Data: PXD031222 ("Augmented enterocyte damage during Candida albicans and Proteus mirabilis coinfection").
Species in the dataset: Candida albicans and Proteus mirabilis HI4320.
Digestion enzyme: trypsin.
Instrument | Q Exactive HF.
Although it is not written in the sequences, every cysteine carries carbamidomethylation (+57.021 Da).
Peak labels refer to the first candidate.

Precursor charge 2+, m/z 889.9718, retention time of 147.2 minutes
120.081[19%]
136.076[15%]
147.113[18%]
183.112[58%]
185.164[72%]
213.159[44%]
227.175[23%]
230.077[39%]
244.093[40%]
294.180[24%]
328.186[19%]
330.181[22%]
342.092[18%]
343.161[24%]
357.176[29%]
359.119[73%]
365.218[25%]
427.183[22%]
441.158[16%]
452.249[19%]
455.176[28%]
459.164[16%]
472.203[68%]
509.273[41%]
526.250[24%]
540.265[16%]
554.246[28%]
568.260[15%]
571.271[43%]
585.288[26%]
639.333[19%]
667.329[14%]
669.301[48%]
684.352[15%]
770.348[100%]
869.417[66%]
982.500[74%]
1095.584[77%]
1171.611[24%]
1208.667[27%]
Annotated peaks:
147.113 → y1
294.180 → y2
365.218 → y3
452.249 → y4
509.273 → y5
669.301 → y6
770.348 → y7
869.417 → y8
982.500 → y9
1095.584 → y10
1208.667 → y11
213.159 → b2
328.186 → b3
571.271 → b5
684.352 → b6
554.246 → b5-NH3
667.329 → b6-NH3
185.164 → a2
227.175 → internal-II
230.077 → internal-DN
244.093 → internal-NE
343.161 → internal-LDN
357.176 → internal-NEI
359.119 → internal-DNE
472.203 → internal-LDNE
120.081 → imm F
Peptide: VLDNEIILVTCGSAFK
Confidence: 0.99
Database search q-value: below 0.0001
Protein match: Elongation factor G (fusA, B4EYV7)
Protein's organism: Proteus mirabilis